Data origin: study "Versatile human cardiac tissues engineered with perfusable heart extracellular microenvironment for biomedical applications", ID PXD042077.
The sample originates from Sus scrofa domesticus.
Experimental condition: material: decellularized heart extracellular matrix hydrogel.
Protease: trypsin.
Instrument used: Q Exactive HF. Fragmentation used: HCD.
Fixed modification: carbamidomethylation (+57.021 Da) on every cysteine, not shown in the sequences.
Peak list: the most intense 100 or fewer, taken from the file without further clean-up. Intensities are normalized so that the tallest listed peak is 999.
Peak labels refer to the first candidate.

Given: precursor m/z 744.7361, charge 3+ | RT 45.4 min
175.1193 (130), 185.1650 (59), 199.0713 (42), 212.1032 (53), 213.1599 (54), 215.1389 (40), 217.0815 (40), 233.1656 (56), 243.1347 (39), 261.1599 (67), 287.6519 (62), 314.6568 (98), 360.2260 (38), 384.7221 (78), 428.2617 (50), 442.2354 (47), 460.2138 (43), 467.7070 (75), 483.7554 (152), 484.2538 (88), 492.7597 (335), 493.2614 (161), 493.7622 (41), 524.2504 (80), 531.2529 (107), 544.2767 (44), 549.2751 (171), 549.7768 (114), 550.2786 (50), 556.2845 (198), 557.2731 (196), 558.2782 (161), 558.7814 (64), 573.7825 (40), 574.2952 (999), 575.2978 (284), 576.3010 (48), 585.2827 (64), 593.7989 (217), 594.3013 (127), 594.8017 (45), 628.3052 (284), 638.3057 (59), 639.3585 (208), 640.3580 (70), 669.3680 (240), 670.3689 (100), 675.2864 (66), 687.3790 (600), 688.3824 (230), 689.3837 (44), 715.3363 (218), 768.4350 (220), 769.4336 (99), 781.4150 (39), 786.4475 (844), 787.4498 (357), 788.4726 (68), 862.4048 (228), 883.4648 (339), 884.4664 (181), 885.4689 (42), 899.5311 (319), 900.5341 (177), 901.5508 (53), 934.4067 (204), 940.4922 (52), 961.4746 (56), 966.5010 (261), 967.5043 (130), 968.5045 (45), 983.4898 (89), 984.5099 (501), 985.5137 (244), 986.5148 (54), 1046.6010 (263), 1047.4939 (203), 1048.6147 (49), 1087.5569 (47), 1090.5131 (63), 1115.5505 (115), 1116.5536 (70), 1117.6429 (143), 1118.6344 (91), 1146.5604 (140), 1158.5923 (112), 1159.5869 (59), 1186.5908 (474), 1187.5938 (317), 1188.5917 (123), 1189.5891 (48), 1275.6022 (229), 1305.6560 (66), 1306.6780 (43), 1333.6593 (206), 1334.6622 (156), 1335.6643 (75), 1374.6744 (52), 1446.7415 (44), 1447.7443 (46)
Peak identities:
175.1193,y1
185.1650,int LV-CO
199.0713,int DT-H2O
212.1032,int PN
213.1599,int LV
217.0815,int DT
233.1656,int FL-CO
261.1599,int FL
287.6519,y5²⁺
360.2260,int FLV
384.7221,b7²⁺
442.2354,b8²⁺
460.2138,y4-NH3
483.7554,b9-H2O²⁺
484.2538,b9-H2O²⁺ isotope
492.7597,b9²⁺
493.2614,b9²⁺ isotope
493.7622,b9²⁺ 2nd isotope
549.2751,b10-H2O²⁺
549.7768,b10-H2O²⁺ isotope
550.2786,b10-H2O²⁺ 2nd isotope
556.2845,b5
557.2731,y5-NH3
574.2952,y5
575.2978,y5 isotope
576.3010,y5 2nd isotope
585.2827,b11-NH3²⁺
593.7989,b11²⁺
594.3013,b11²⁺ isotope
594.8017,b11²⁺ 2nd isotope
669.3680,b6
670.3689,b6 isotope
687.3790,y6
688.3824,y6 isotope
689.3837,y6 2nd isotope
768.4350,b7
769.4336,b7 isotope
786.4475,y7
787.4498,y7 isotope
883.4648,b8
884.4664,b8 isotope
885.4689,b8 2nd isotope
899.5311,y8
900.5341,y8 isotope
966.5010,b9-H2O
967.5043,b9-H2O isotope
968.5045,b9-H2O 2nd isotope
984.5099,b9
985.5137,b9 isotope
986.5148,b9 2nd isotope
1046.6010,y9
1087.5569,a10
1115.5505,b10
1116.5536,b10 isotope
1117.6429,y10
1158.5923,a11
1159.5869,a11 isotope
1186.5908,b11
1187.5938,b11 isotope
1188.5917,b11 2nd isotope
1189.5891,b11 3rd isotope
1305.6560,a12
1333.6593,b12
1334.6622,b12 isotope
1335.6643,b12 2nd isotope
1446.7415,b13
1447.7443,b13 isotope
Candidate peptides:
* RGQVDLVDTMAFLVIPNSTR: 99%
Formula: C97H162N28O30S
Calculated mass: 2231.1732 Da
Precursor mass error: +5.9 ppm
Intensity explained: 77%
Backbone bonds with an ion: 12 of 19
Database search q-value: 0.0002